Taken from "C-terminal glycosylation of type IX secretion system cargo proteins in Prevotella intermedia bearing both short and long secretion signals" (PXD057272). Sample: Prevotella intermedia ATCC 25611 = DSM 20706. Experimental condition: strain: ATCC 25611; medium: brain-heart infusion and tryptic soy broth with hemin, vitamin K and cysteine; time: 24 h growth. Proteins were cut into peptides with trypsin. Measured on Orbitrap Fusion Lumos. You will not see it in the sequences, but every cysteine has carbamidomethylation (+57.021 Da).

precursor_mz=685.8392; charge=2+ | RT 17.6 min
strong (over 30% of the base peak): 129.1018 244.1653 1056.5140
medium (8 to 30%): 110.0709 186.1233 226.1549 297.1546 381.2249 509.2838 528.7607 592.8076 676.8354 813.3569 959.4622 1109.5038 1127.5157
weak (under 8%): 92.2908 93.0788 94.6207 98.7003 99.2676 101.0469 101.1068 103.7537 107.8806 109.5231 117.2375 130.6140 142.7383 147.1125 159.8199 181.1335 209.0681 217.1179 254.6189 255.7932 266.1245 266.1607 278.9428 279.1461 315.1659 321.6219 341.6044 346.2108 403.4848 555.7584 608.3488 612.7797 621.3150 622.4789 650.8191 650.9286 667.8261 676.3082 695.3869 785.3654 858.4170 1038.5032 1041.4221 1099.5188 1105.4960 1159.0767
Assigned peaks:
  147.11 y1
  244.17 y2
  381.22 y3
  509.28 y5
  608.35 y6
  695.39 y7
  858.42 y8
  959.46 y9
  1056.51 y10
  528.76 y10++
  592.81 y11++
  621.32 y12++
  315.17 b3
  1127.52 b11
  129.10 y1-H2O
  226.15 y2-H2O
  1038.50 y10-H2O
  297.15 b3-H2O
  1109.50 b11-H2O
  1099.52 a11
  676.84 parent-H2O++
  186.12 internal GK
  266.12 internal GAH
  101.11 immonium K
  110.07 immonium H
Candidate: EGKPTM[+31.9898]SVGAHPK
Estimated probability: 0.90
Theoretical neutral mass: 1369.6660 Da
Precursor mass error: -1.6 ppm
Share of listed intensity explained: 77%
Cleavages seen: 11 of 12
Organism: Prevotella intermedia
Precursor neutral mass: 1369.664 Da
Residues whose order the peaks leave open: G9-A10